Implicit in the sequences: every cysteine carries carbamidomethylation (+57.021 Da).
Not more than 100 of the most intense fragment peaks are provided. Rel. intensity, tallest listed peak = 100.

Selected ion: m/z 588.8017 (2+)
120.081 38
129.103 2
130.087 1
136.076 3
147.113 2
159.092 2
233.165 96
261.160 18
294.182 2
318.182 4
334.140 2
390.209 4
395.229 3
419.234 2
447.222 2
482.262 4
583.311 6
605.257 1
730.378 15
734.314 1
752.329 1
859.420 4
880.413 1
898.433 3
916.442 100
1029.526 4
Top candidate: FIGEFTSTFK
Confidence: firm, 99%
Theoretical neutral mass: 1175.5863 Da
Mass error: +2.2 ppm
Intensity explained: 96%
Backbone bonds with an ion: 9 of 9
Neutral mass: 1175.589 Da
Peak identities: [(147.113, "y1+"), (294.182, "y2+"), (395.229, "y3+"), (482.262, "y4+"), (583.311, "y5+"), (730.378, "y6+"), (859.420, "y7+"), (916.442, "y8+"), (1029.526, "y9+"), (261.160, "b2+"), (318.182, "b3+"), (447.222, "b4+"), (129.103, "y1-H2O+"), (130.087, "y1-NH3+"), (898.433, "y8-H2O+"), (233.165, "a2+"), (334.140, "int GEF"), (120.081, "imm. F")]

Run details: Sample origin: Homo sapiens. Fragmentation method: HCD.